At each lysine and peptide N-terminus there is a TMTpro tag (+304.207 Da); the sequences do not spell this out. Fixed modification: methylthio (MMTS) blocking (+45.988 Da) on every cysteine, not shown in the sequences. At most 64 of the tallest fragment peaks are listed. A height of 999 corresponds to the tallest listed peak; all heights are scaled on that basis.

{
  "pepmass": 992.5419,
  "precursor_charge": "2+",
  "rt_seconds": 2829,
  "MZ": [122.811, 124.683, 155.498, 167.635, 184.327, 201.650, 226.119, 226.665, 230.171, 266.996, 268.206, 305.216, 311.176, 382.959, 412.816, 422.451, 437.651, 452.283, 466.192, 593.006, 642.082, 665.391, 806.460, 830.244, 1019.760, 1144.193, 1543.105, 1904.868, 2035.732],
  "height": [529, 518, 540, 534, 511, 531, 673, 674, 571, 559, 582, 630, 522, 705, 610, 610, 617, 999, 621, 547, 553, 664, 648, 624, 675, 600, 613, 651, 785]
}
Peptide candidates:
  FVGGLSPDTPEEK 0.70
Explained peaks: 806.460 y4 | 452.283 b1 | 665.391 b4 | 305.216 cleaved tag

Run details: Source species: Homo sapiens. Sample details: strain: LNCaP; material: nuclear lysate. Cleavage enzyme: trypsin. Spectra were recorded on Orbitrap Exploris 480 using HCD fragmentation.